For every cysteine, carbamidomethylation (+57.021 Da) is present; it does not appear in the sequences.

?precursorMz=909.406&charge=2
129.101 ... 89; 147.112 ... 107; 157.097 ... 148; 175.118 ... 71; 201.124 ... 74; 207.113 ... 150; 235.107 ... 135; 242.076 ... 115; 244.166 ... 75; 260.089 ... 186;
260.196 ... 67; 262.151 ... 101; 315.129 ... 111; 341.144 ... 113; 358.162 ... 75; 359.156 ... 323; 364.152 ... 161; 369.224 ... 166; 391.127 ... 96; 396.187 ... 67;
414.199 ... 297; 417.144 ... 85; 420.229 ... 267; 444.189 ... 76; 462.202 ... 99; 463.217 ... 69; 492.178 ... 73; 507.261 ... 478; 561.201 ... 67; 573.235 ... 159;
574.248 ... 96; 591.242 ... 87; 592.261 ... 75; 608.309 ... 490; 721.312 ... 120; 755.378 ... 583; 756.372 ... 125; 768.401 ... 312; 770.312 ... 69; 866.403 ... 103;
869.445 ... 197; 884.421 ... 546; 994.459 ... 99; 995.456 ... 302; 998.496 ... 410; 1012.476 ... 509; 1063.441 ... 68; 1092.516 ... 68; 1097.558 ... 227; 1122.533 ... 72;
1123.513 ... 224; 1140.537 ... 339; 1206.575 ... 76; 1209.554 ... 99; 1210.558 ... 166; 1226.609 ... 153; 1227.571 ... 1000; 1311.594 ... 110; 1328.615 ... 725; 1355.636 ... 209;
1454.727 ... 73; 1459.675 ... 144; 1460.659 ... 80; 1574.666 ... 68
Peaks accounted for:
- y10, 1227.571
- y11, 1328.615
- y6, 755.378
- y7, 884.421
- y8, 1012.476
- y5, 608.309
- y4, 507.261
- y9, 1140.537
- b4, 359.156
- y8-NH3, 995.456
- y3, 420.229
- y9-NH3, 1123.513
- int(GSD), 260.089
- b6-H2O, 573.235
- b2, 157.097
- int(GSD-H2O), 242.076
- b4-H2O, 341.144
- y11-NH3, 1311.594
- y1, 147.112
- y7-H2O, 866.403
- int(TSCL), 462.202
- y8-H2O, 994.459
- y10-H2O, 1209.554
- int(GSDM), 391.127
- a2, 129.101
- b6, 591.242
- y9-H2O, 1122.533
- b10, 1063.441
- y2, 260.196
Putative IDs:
  VGSDMTSQQEFTSCLK [very strong]
Mods: only the fixed ones; Calculated mass: 1816.7972 Da; Share of listed intensity explained: 63%; Bonds covered: 13 of 15; Protein match: Peroxisomal biogenesis factor 19 (PEX19, P40855); Organism: Homo sapiens; Precursor neutral mass: 1816.797 Da; Residues whose order the peaks leave open: V1-G2, S3-D4

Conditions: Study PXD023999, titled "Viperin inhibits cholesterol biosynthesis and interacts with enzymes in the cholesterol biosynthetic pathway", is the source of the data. The sample is from Homo sapiens. Experimental condition: strain: HEK293T; material: cells; genotype: 3x-FLAG-viperin overexpression; treatment: anti-FLAG pull-down; extract: anti-FLAG immunoprecipitation. The sample was digested using trypsin. The measurements used Orbitrap Fusion as the mass spectrometer and HCD for fragmentation.